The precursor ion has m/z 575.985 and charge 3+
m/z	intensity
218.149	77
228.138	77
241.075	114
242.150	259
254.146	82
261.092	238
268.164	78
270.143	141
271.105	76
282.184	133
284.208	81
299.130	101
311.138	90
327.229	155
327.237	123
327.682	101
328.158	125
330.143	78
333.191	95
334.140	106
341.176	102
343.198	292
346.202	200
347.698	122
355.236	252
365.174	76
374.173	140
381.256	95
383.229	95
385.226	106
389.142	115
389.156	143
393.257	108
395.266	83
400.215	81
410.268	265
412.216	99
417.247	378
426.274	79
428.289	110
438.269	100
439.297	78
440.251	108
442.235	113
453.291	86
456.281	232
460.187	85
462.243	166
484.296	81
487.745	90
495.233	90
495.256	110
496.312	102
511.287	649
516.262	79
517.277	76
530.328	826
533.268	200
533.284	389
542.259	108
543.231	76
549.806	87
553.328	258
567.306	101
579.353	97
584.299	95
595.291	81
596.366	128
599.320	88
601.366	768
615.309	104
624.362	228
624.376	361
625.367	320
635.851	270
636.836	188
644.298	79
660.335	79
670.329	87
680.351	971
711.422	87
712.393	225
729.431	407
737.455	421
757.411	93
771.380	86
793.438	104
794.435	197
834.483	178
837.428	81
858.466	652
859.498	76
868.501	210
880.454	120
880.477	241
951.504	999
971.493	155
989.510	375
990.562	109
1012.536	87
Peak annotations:
| m/z | ion |
|---|---|
| 218.149 | y2 +AK |
| 346.202 | y3 +Q |
| 417.247 | y4 +A |
| 530.328 | y5 +L |
| 601.366 | y6 +A |
| 729.431 | y7 +Q |
| 858.466 | y8 +E |
| 989.510 | y9 +M |
| 495.256 | y9++ |
| 635.851 | y12++ +PAI |
| 242.150 | b3 +IAG |
| 355.236 | b4 +I |
| 456.281 | b5 +T |
| 553.328 | b6 +P |
| 624.376 | b7 +A |
| 737.455 | b8 +I |
| 868.501 | b9 +M |
| 400.215 | y4-NH3 |
| 712.393 | y7-NH3 |
| 971.493 | y9-H2O |
| 438.269 | b5-H2O |
| 327.237 | a4 |
| 428.289 | a5 |
| 270.143 | int. TPA |
| 343.198 | int. AGIT |
| 374.173 | int. IME |
| 383.229 | int. ITPA |
| 460.187 | int. MEQA |
Candidates:
  IAGITPAIMEQALAQAK, probability 90%
Modifications: none; Monoisotopic mass: 1724.9495 Da; From protein: Polyribonucleotide nucleotidyltransferase (pnp, B8GWZ0); Order not fixed by the main ion series: I1-G3, A16-K17

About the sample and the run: Sample from Caulobacter vibrioides NA1000. The sample: strain: NA1000; material: whole cells. Digestion of the proteins employed trypsin. Spectrometer: timsTOF Pro.